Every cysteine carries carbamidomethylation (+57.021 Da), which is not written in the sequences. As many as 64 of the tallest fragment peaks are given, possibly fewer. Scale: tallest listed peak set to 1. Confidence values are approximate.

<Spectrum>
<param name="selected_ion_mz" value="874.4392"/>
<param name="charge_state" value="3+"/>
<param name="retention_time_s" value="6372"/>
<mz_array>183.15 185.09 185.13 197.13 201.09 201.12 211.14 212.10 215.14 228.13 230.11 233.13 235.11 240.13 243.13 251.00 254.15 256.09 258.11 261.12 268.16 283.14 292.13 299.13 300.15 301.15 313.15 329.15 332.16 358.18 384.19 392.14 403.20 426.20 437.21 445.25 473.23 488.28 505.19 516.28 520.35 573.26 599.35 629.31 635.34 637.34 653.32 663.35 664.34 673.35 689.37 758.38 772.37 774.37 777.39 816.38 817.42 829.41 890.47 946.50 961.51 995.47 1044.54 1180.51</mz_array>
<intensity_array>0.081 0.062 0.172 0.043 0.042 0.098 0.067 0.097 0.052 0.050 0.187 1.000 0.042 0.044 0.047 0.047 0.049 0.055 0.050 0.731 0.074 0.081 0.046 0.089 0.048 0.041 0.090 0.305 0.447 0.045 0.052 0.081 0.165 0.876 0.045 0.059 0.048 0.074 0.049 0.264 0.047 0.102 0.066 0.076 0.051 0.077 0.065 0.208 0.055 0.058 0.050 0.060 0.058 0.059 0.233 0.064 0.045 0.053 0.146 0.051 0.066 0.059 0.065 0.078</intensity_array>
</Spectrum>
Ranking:
- LAM(+15.99)LAFGGIATQTALGEATQSFPYF - probable, 90%
Modifications: oxidation on M3
Formula: C121H181N27O36S
Calculated mass: 2620.2883 Da
Mass error: +2.8 ppm
Matched intensity: 46%
Cleavages seen: 11 of 24
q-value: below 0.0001
Protein: Protein fucoxanthin chl a/c protein (Lhcr11, B7GAS4)
Protein positions: 222-246
Measured neutral mass: 2620.296 Da
Residues whose order the peaks leave open: L1-A2, T11-S21, Y24-F25
Peak annotations: y2 (329.15), y3 (426.20), y4 (573.26), b2 (185.13), b3 (332.16), b4 (445.25), b5 (516.28), b6 (663.35), b8 (777.39), b9 (890.47), b10 (961.51), b3-CH4SO (268.16), b6-CH4SO (599.35), b11-H2O (1044.54), a5 (488.28), internal-GGI (228.13), internal-GEA (258.11), internal-ATQ-H2O (283.14), internal-LGE (300.15), internal-ATQ (301.15), internal-AM(+15.99)LA (403.20)

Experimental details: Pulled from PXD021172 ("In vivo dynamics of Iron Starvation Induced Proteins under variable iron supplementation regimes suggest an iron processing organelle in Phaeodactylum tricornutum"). organism=Phaeodactylum tricornutum. The study follows the in vivo localisation of fluorescently tagged iron starvation induced proteins in the diatom Phaeodactylum tricornutum under different iron sources and iron status. A global proteomic analysis compared iron-deficient cells with iron-deficient cells exposed to the siderophore-analogue gallium-desferrichrome (Ga(III)-DFCH) to identify cellular responses to siderophores. Proteins were subjected to digestion with trypsin. The instrument was Q Exactive Plus.